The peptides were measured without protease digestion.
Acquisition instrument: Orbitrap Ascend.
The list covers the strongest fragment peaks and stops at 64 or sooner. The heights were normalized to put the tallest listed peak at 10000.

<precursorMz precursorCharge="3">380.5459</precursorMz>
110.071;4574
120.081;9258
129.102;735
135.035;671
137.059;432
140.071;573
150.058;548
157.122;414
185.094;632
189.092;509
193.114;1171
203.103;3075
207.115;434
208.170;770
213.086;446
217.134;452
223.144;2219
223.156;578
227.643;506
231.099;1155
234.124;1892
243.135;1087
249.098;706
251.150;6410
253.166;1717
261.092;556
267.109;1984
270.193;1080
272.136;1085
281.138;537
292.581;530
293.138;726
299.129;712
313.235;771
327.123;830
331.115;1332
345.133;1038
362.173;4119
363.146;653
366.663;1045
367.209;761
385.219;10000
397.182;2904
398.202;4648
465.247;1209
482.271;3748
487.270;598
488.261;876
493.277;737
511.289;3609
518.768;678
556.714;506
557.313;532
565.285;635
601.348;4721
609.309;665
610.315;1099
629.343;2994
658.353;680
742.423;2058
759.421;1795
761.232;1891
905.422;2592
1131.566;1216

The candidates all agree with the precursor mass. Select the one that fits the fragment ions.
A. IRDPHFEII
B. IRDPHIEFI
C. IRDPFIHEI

C

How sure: 0.99
Ion assignments: immonium H (110.071); immonium F (120.081); int DP-CO (185.094); b3++ (193.114); int DP (213.086); int IH-CO (223.156); y2-H2O+ (243.135); int HE-H2O (249.098); int IH (251.150); b2-NH3+ (253.166); int HE (267.109); b2+ (270.193); int RD (272.136); b3-H2O+ (367.209); b3+ (385.219); y3+ (398.202); b4-NH3+ (465.247); b4+ (482.271); y4-H2O+ (493.277); y4+ (511.289); a5+ (601.348); b5+ (629.343); y5+ (658.353); b6+ (742.423)